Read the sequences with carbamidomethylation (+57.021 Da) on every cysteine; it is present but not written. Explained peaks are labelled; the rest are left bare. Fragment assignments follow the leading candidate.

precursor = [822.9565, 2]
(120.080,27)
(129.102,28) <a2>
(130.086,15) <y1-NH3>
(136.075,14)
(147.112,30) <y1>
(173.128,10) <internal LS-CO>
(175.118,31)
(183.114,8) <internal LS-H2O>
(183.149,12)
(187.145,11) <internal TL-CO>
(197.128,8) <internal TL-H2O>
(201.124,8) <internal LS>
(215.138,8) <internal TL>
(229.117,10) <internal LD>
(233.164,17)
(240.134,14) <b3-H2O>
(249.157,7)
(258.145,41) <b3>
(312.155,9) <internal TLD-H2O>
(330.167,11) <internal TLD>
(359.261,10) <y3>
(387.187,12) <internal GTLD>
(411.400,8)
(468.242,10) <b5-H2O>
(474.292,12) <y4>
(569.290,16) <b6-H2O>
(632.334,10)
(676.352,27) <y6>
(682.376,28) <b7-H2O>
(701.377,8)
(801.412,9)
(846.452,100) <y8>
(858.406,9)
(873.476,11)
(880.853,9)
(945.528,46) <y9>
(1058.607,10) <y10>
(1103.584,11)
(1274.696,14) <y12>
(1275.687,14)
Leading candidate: VGTLDTLVGLSDDLVK (98%)
Molecular formula: C72H125N17O26
Calculated mass: 1643.8982 Da
Precursor error: +0.2 ppm
Explained intensity: 72%
Bonds covered: 9 of 15
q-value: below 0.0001
Order not shown by the fragments: V1-T3, D5-T6, G9-L10, S11-D12, L14-V15

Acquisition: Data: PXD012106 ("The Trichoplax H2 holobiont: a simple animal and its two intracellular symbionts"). Organism: Trichoplax sp. H2. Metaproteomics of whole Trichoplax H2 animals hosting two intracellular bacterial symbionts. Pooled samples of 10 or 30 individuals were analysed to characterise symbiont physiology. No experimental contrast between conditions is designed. The sample: material: whole animals. Proteins were subjected to digestion with trypsin. Recorded with HCD fragmentation (instrument: Q Exactive).